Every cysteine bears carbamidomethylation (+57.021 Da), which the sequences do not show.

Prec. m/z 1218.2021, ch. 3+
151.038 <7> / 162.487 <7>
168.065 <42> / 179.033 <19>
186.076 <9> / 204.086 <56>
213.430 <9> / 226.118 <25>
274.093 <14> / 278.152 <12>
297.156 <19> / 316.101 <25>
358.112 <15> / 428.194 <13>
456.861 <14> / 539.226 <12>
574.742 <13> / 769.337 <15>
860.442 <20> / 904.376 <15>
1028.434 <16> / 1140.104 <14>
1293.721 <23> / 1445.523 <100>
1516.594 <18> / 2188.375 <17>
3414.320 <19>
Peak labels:
278.152	y(2)
297.156	int(PQA)
428.194	b(4)
539.226	y(4)
769.337	y(6)
1028.434	y(9)
1445.523	y(12)
1516.594	y(13)
Putative peptide: MPQASFQEM(ox)GGMVDKIVATVAPCCSGDMVTCMK 30%; else MPQASFQEMGGM(ox)VDKIVATVAPCCSGDMVTCMK 25%
Localization is not certain.
Measured neutral mass: 3651.584 Da

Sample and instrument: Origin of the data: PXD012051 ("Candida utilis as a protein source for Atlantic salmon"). The sample was prepared from Salmo salar. Experimental condition: material: blood plasma. Proteolysis was carried out with trypsin. The peptides were measured on Q Exactive.